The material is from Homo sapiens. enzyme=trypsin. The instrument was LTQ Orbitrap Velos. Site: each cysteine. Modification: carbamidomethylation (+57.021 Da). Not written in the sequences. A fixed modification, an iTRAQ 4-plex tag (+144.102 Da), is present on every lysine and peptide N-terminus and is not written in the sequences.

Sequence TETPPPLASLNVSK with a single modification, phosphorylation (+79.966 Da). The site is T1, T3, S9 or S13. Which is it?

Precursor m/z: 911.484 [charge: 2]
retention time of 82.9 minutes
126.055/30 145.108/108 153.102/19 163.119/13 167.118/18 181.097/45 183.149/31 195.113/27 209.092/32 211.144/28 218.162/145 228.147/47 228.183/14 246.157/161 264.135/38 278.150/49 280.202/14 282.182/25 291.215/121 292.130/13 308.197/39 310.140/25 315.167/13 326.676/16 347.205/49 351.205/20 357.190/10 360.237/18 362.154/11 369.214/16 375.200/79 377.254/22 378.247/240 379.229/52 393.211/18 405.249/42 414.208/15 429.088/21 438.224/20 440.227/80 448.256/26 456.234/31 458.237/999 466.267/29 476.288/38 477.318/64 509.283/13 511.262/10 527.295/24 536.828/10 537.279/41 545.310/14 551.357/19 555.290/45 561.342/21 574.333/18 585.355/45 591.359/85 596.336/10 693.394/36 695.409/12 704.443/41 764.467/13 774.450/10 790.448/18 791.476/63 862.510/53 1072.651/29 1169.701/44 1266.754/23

The peptide is TET[+79.9663]PPPLASLNVSK, with the modification on T3. Fits T3, not T1: b(1) at 246.157 and b(2) at 375.200. The ion evidence from y(10)^2+ at 585.355, y(6) at 791.476 and y(10) at 1169.701 matches a modified T3 and not a modification on S9. y(2) at 378.247, y(3) at 477.318 and y(4) at 591.359: consistent with T3, not with S13.

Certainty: near certain, 99%
Peaks accounted for: 458.237 (b(3)-H3PO4), 378.247 (y(2)), 246.157 (b(1)), 218.162 (a(1)), 291.215 (y(1)), 145.108 (tag ion), 591.359 (y(4)), 375.200 (b(2)), 477.318 (y(3)), 791.476 (y(6)), 862.510 (y(7)), 347.205 (a(2)), 555.290 (b(4)-H3PO4), 585.355 (y(10)^2+), 1169.701 (y(10)), 405.249 (PPPL internal), 704.443 (y(5)), 308.197 (PPL internal), 476.288 (PPPLA internal), 183.149 (PL-CO internal), 466.267 (PPLAS internal), 1072.651 (y(9)), 211.144 (PL internal), 195.113 (PP internal), 282.182 (PLA internal), 1266.754 (y(11)), 574.333 (y(4)-NH3), 167.118 (PP-CO internal), 360.237 (y(2)-H2O), 369.214 (PLAS internal), 315.167 (SLN internal), 536.828 (y(9)^2+), 774.450 (y(6)-NH3), 357.190 (b(2)-H2O)